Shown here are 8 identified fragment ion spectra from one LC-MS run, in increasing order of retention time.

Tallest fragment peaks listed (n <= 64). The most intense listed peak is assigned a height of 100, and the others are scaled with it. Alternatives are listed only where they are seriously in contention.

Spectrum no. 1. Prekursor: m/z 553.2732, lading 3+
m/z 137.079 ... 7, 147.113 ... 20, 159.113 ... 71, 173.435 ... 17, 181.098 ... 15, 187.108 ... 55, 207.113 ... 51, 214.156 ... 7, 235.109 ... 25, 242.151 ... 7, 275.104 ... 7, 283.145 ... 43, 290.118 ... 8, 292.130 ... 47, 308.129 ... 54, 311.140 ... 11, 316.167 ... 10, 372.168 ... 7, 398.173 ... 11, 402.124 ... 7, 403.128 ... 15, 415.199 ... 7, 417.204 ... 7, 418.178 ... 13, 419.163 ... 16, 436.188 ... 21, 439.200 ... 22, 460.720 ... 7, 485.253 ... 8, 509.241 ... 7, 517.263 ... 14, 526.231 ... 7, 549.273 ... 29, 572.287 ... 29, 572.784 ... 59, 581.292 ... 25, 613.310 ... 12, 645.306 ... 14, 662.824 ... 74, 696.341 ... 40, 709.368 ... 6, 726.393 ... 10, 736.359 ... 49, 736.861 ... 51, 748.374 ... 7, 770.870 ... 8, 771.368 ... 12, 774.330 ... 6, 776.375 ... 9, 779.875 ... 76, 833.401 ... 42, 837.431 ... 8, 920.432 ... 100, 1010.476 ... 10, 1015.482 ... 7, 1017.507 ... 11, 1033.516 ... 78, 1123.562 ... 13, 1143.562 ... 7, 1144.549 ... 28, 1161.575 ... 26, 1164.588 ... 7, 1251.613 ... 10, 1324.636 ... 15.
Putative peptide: VSFYQLSHFLQC[+58.0055]K [0.90]
Neutral mass: 1656.798 Da
Marked peaks:
  147.113 y_1
  159.113 a_2
  187.108 b_2
  207.113 SF-28 internal
  214.156 QL-28 internal
  235.109 SF internal
  242.151 QL internal
  283.145 FY-28 internal
  290.118 y_2-18
  292.130 YQ internal
  308.129 y_2
  311.140 FY internal
  316.167 b_3-18
  372.168 SHF internal
  398.173 SFY internal
  417.204 y_6^2
  418.178 y_3-18
  419.163 y_3-17
  436.188 y_3
  439.200 FYQ internal
  460.720 y_7^2
  485.253 LSHF internal
  517.263 y_8^2
  526.231 SFYQ internal
  549.273 y_4
  572.287 y_9-18^2
  572.784 y_9-17^2
  581.292 y_9^2
  662.824 y_10^2
  696.341 y_5
  736.359 y_11^2
  736.861 y_11^2 isotope
  770.870 y_12-18^2
  771.368 y_12-17^2
  779.875 y_12^2
  833.401 y_6
  920.432 y_7
  1033.516 y_8
  1143.562 y_9-18
  1144.549 y_9-17
  1161.575 y_9
  1324.636 y_10

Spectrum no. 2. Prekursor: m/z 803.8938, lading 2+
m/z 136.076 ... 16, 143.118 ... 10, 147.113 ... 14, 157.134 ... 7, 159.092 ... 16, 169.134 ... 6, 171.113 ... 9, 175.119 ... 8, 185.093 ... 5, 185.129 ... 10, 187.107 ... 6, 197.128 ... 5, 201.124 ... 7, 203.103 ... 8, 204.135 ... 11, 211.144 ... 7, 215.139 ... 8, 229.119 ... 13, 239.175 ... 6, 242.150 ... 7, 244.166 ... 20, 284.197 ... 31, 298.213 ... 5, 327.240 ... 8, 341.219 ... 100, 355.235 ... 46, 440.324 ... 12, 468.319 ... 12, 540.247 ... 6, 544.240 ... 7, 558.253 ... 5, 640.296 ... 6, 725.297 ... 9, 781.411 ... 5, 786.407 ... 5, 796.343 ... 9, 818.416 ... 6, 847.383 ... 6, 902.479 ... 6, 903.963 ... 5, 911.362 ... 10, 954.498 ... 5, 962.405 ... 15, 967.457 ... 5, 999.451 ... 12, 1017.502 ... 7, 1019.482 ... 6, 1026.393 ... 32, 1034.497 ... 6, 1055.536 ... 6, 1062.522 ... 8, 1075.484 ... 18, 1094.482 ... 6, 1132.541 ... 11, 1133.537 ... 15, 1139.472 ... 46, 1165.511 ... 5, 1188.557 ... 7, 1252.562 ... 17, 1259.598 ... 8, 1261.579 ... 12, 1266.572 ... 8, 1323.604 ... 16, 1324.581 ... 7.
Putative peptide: GIIAILDDAC[+58.0055]M[+15.9949]NVGK [0.90]
Neutral mass: 1605.773 Da
Marked peaks:
  143.118 a_2
  147.113 y_1
  171.113 b_2
  187.107 y_2-17
  204.135 y_2
  284.197 b_3
  298.213 IIA internal
  327.240 a_4
  355.235 b_4
  440.324 a_5
  468.319 b_5
  725.297 y_6
  911.362 y_8
  1026.393 y_9
  1075.484 y_10-64
  1139.472 y_10
  1188.557 y_11-64
  1252.562 y_11
  1259.598 y_12-64
  1323.604 y_12

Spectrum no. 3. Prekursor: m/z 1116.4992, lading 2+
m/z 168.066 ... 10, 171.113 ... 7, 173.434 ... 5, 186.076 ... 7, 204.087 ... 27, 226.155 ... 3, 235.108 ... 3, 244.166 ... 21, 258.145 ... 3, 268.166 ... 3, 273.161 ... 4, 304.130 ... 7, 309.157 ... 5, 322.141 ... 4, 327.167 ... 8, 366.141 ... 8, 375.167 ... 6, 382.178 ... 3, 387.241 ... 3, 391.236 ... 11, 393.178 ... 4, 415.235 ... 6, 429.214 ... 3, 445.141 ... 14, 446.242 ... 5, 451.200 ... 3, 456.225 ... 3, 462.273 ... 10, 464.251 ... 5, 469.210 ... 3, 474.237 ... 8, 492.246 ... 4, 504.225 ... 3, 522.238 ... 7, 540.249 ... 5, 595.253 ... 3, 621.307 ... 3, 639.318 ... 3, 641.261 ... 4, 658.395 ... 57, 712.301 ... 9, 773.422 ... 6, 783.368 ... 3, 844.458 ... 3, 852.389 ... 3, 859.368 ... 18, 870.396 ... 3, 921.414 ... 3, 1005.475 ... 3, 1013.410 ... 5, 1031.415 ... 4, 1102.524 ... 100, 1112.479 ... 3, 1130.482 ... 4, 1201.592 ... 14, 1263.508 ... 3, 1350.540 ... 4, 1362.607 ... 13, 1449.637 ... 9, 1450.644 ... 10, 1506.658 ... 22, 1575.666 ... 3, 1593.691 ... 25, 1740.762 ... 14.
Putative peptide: AVSSFFSGSC[+58.0055]VPC[+58.0055]ADPVAFPK [0.90]
Neutral mass: 2230.984 Da
Marked peaks:
  171.113 b_2
  226.155 y_2-18
  235.108 SF internal
  244.166 y_2
  258.145 b_3
  268.166 PVA internal
  304.130 SSF-18 internal
  322.141 SSF internal
  327.167 b_4-18
  382.178 SFF internal
  391.236 y_3
  415.235 PVAF internal
  445.141 PC[+58.0055]AD internal
  462.273 y_4
  464.251 a_5
  469.210 SSFF internal
  474.237 b_5-18
  492.246 b_5
  621.307 b_6-18
  639.318 b_6
  641.261 PC[+58.0055]ADPV internal
  658.395 y_6
  773.422 y_7
  783.368 b_8
  844.458 y_8
  852.389 b_9-18
  870.396 b_9
  1005.475 y_9
  1013.410 b_10-18
  1031.415 b_10
  1102.524 y_10
  1112.479 b_11-18
  1130.482 b_11
  1201.592 y_11
  1362.607 y_12
  1449.637 y_13
  1450.644 y_13 isotope
  1506.658 y_14
  1593.691 y_15
  1740.762 y_16

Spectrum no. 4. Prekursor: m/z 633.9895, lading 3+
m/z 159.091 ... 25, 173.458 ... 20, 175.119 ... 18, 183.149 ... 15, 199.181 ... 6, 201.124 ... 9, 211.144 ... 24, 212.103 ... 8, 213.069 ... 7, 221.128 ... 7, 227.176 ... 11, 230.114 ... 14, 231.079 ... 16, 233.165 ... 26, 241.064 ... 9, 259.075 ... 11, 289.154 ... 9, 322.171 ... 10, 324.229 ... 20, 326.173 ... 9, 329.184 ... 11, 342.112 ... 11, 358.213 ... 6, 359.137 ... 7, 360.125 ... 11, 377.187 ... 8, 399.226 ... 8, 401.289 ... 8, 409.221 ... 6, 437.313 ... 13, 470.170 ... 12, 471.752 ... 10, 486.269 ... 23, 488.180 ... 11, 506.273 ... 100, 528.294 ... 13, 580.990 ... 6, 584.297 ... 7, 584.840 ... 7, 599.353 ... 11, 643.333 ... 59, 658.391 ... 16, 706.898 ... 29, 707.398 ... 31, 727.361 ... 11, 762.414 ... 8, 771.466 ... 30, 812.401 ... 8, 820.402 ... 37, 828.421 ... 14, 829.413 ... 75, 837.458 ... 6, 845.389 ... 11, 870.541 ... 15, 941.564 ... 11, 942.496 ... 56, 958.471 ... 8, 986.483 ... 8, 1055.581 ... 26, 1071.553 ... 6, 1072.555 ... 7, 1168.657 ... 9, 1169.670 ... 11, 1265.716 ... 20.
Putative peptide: C[+58.0055]PTQFPLILWHPYAR [0.90]
Neutral mass: 1898.947 Da
Marked peaks:
  159.091 Imm-W
  175.119 y_1
  183.149 PL-28 internal
  199.181 LI-28 internal
  211.144 PL internal
  212.103 TQ-18 internal
  227.176 LI internal
  230.114 TQ internal
  231.079 a_2
  241.064 b_2-18
  259.075 b_2
  322.171 y_5^2
  324.229 PLI internal
  342.112 b_3-18
  358.213 FPL internal
  360.125 b_3
  377.187 TQF internal
  409.221 y_3
  437.313 PLIL internal
  470.170 b_4-18
  471.752 y_7^2
  486.269 QFPL internal
  488.180 b_4
  506.273 y_4
  528.294 y_8^2
  584.840 y_9^2
  643.333 y_5
  706.898 y_11^2
  707.398 y_11^2 isotope
  762.414 y_12-17^2
  829.413 y_6
  845.389 b_7
  942.496 y_7
  958.471 b_8
  1055.581 y_8
  1071.553 b_9
  1072.555 b_9 isotope
  1168.657 y_9
  1169.670 y_9 isotope
  1265.716 y_10

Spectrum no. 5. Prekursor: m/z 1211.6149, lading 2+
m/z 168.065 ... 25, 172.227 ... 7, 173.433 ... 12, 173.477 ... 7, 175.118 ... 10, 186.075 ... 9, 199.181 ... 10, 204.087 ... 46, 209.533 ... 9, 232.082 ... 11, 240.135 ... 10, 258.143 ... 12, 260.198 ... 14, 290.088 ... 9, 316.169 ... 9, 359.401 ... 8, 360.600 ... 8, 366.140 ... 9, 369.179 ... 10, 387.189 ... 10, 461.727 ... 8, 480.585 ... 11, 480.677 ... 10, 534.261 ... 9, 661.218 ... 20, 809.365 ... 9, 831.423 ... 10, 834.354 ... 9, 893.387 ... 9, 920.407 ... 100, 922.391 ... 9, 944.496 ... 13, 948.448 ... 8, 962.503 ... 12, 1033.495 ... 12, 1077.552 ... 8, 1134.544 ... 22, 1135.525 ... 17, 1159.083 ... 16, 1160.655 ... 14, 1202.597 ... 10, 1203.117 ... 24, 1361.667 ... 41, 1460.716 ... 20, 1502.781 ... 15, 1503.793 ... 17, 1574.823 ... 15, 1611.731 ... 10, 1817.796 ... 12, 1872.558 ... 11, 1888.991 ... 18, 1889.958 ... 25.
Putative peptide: EKEFPFALVVQTLPGTC[+58.0055]EDLK [0.90]
Neutral mass: 2421.215 Da
Marked peaks:
  240.135 b_2-18
  258.143 b_2
  260.198 y_2
  316.169 PFA internal
  369.179 b_3-18
  387.189 b_3
  534.261 b_4
  661.218 PGTC[+58.0055]ED internal
  831.423 b_7-18
  920.407 y_8
  944.496 b_8-18
  962.503 b_8
  1033.495 y_9
  1134.544 y_10
  1160.655 b_10
  1202.597 precursor-18^2
  1203.117 precursor-17^2
  1361.667 y_12
  1460.716 y_13
  1888.991 y_17

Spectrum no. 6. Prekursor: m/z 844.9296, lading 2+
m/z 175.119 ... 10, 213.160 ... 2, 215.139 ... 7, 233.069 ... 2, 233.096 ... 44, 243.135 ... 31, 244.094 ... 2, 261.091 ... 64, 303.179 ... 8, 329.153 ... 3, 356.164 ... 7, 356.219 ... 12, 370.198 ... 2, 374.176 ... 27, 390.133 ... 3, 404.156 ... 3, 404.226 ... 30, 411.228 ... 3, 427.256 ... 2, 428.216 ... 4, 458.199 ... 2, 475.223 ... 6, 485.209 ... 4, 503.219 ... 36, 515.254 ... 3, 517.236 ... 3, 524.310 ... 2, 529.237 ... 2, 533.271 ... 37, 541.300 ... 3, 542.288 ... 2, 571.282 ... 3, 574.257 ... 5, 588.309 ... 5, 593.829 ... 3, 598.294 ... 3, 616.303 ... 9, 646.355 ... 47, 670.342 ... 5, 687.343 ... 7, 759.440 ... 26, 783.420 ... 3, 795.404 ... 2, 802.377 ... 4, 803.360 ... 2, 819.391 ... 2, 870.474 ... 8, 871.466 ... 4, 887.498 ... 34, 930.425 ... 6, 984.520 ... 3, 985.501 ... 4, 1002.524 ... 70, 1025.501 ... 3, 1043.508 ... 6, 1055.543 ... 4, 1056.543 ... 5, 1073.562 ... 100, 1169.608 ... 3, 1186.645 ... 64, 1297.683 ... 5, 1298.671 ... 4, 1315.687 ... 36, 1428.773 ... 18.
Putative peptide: C[+58.0055]VLELADQILETQR [0.90]
Neutral mass: 1687.845 Da
Marked peaks:
  175.119 y_1
  213.160 VL internal
  215.139 LE-28 internal
  233.096 a_2
  243.135 LE internal
  244.094 DQ internal
  261.091 b_2
  303.179 y_2
  356.164 b_3-18
  356.219 LEL internal
  374.176 b_3
  404.226 y_3
  427.256 LELA internal
  428.216 LADQ internal
  475.223 a_4
  485.209 b_4-18
  503.219 b_4
  515.254 y_4-18
  533.271 y_4
  588.309 a_5
  593.829 y_10^2
  598.294 b_5-18
  616.303 b_5
  646.355 y_5
  687.343 b_6
  759.440 y_6
  870.474 y_7-17
  871.466 y_7-17 isotope
  887.498 y_7
  930.425 b_8
  984.520 y_8-18
  985.501 y_8-17
  1002.524 y_8
  1025.501 b_9-18
  1043.508 b_9
  1055.543 y_9-18
  1056.543 y_9-17
  1073.562 y_9
  1186.645 y_10
  1297.683 y_11-18
  1298.671 y_11-17
  1315.687 y_11
  1428.773 y_12

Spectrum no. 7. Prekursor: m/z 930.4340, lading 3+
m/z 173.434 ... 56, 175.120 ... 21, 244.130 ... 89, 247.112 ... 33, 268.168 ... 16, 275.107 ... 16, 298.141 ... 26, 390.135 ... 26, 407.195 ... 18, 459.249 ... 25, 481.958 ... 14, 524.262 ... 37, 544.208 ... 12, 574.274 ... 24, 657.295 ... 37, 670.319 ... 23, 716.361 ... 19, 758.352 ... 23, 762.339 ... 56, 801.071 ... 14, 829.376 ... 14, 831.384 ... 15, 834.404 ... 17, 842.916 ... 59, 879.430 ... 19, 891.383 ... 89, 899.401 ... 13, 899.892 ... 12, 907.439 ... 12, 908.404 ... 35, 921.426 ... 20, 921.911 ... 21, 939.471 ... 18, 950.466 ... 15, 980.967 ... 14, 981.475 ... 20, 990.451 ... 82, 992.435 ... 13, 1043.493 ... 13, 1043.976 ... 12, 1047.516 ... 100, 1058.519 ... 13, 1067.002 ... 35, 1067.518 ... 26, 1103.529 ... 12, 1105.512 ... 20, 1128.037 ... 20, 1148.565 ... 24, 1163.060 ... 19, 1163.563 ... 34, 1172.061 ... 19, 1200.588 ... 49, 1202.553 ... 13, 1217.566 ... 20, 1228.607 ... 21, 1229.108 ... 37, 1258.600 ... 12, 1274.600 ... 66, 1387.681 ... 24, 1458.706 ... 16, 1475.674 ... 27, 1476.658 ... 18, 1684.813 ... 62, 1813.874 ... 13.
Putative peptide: IC[+58.0055]DPGLTAFEPEALGNLVEGMDFHR [0.90]
Neutral mass: 2788.280 Da
Marked peaks:
  175.120 y_1
  247.112 a_2
  268.168 PGL internal
  275.107 b_2
  298.141 PEA internal
  390.135 b_3
  459.249 y_3
  544.208 b_5
  574.274 y_4
  657.295 b_6
  758.352 b_7
  762.339 y_6
  829.376 b_8
  834.404 y_15-17^2
  842.916 y_15^2
  891.383 y_7
  907.439 y_16^2
  980.967 y_17^2
  981.475 y_17^2 isotope
  990.451 y_8
  1067.002 y_19^2
  1067.518 y_19^2 isotope
  1103.529 y_9
  1200.588 y_22^2
  1202.553 b_11
  1217.566 y_10
  1274.600 y_11
  1387.681 y_12
  1458.706 y_13
  1684.813 y_15
  1813.874 y_16

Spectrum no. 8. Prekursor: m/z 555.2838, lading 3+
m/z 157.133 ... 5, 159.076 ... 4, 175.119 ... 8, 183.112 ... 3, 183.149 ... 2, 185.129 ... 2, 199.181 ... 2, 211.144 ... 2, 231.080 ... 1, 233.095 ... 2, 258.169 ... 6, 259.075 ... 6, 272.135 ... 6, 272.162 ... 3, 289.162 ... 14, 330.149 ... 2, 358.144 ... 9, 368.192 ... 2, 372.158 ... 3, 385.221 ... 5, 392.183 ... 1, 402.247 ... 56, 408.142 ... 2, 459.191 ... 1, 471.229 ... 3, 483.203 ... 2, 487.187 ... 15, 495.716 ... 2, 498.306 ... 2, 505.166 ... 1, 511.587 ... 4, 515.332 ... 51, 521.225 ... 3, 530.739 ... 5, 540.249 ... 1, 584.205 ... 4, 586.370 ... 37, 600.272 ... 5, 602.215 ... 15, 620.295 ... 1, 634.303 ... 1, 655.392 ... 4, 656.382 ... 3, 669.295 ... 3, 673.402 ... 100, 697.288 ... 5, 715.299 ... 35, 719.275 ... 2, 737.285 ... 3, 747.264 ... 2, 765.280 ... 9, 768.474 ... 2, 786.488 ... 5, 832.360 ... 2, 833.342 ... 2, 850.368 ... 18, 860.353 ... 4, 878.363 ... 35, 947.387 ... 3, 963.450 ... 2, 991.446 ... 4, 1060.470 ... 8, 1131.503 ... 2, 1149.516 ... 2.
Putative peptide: LPC[+58.0055]VEDYLSAILNR [0.90]
Neutral mass: 1662.830 Da
Marked peaks:
  157.133 AI-28 internal
  159.076 SA internal
  175.119 y_1
  183.149 a_2
  185.129 AI internal
  211.144 b_2
  231.080 PC[+58.0055]-28 internal
  258.169 y_4^2
  259.075 PC[+58.0055] internal
  272.135 y_2-17
  272.162 LSA internal
  289.162 y_2
  358.144 PC[+58.0055]V internal
  372.158 b_3
  385.221 y_3-17
  392.183 DYL internal
  402.247 y_3
  408.142 EDY internal
  471.229 b_4
  487.187 PC[+58.0055]VE internal
  498.306 y_4-17
  505.166 C[+58.0055]VED internal
  515.332 y_4
  521.225 EDYL internal
  586.370 y_5
  600.272 b_5
  602.215 PC[+58.0055]VED internal
  655.392 y_6-18
  673.402 y_6
  697.288 b_6-18
  715.299 b_6
  765.280 PC[+58.0055]VEDY internal
  768.474 y_7-18
  786.488 y_7
  850.368 a_7
  860.353 b_7-18
  878.363 b_7
  963.450 a_8
  991.446 b_8
  1060.470 b_9-18
  1131.503 b_10-18
  1149.516 b_10

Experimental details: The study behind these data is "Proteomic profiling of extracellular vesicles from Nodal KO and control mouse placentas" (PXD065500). Sampled organism(s): Mus musculus. Extracellular vesicles were isolated from embryonic day 10.5 placentas of control mice and mice with a uterine-specific Nodal knockout. Proteomes of the vesicles were compared to see whether they reflect impaired placentation and midgestational pregnancy complications. Conditions of this sample: material: placental extracellular vesicles; time: embryonic day 10.5; extract: size exclusion chromatography EVs, gel band. Digestion of the proteins employed trypsin. Tandem mass spectra were obtained on Orbitrap Fusion.